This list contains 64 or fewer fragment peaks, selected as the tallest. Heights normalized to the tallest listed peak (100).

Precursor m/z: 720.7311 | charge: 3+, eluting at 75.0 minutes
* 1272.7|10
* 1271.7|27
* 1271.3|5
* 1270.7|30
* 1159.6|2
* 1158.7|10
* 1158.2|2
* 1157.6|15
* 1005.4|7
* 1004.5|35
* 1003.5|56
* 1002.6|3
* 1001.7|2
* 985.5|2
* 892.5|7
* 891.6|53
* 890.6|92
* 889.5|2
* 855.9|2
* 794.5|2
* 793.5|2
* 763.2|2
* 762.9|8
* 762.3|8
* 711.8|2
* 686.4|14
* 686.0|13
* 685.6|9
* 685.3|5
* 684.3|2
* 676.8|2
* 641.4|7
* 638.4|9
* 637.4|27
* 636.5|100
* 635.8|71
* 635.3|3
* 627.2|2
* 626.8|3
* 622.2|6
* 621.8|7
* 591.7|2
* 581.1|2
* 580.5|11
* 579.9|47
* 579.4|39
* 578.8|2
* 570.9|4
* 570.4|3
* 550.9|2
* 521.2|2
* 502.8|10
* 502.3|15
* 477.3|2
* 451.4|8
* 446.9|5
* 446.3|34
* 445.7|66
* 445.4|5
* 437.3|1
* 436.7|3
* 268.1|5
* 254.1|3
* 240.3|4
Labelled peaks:
m/z 890.6: y(6)
m/z 635.8: b(10)++ or y(10)++
m/z 445.7: y(6)++ or b(6)++
m/z 1003.5: y(7) or b(7)
m/z 891.6: y(6) isotope
m/z 579.4: y(9)++ or b(9)++
m/z 1270.7: b(10) or y(10)
m/z 502.3: y(7)++ or b(7)++
m/z 1157.6: b(9) or y(9)
m/z 451.4: y(1)
m/z 762.3: b(13)++
m/z 793.5: y(5)
m/z 477.3: b(2)
Leading candidate: (tmtpro)-GDPSDNLPGIPGVGEK(tmtpro)
Conf.: 99%
PTMs: a TMTpro tag on the N-terminus and a TMTpro tag on K16 | Molecular formula: C82[13C]14H156N20[15N]4O31 | Monoisotopic mass: 2159.1719 Da | Error: -0.2 ppm | Explained intensity: 49% | Bond coverage: 5 of 15 | Protein match: DNA polymerase I (polA, A0ABY3WS99) | Precursor neutral mass: 2159.171 Da

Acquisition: The sample under study is from Streptomyces formicae. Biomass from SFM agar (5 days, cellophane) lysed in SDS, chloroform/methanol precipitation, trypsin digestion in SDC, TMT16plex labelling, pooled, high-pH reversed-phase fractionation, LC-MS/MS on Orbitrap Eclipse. Recorded for this sample: material: whole-cell biomass; medium: SFM agar; time: 5 days growth. Proteins were cut into peptides with trypsin. Spectra were acquired by CID fragmentation; the instrument was Orbitrap Eclipse. Fragment masses are of low resolution, good to about 0.5 m/z.